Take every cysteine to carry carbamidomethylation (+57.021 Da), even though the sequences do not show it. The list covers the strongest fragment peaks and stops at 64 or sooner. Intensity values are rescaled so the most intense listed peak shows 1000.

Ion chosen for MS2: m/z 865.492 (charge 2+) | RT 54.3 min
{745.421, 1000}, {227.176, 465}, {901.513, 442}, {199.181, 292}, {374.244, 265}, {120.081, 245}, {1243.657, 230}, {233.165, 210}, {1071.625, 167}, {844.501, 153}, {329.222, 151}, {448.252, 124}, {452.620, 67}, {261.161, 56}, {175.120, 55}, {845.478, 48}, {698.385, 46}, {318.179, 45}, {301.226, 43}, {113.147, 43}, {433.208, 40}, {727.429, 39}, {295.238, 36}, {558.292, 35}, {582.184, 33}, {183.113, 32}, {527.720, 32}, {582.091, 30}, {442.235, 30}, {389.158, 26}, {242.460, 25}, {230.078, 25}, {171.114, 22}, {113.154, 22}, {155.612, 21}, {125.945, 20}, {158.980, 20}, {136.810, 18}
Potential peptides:
1. ILFLGDGLGVPTVTATR | 90%
Molecular formula: C79H132N20O23 | Calculated mass: 1728.9774 Da | Bond coverage: 8 of 16 | Species: Homo sapiens | Observed mass: 1728.969 Da
Ion assignments:
120.08 → immonium F
171.11 → int LG
175.12 → y1+
199.18 → a2+
227.18 → b2+
230.08 → int GDG
233.17 → int LF-CO
261.16 → int LF
318.18 → int FLG
374.24 → b3+
433.21 → int FLGD
448.25 → y4+
698.39 → b7-H2O+
745.42 → y7+
901.51 → y9+
1071.63 → y11+
1243.66 → y13+

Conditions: Sampled organism(s): Homo sapiens. The experiment used HCD for fragmentation.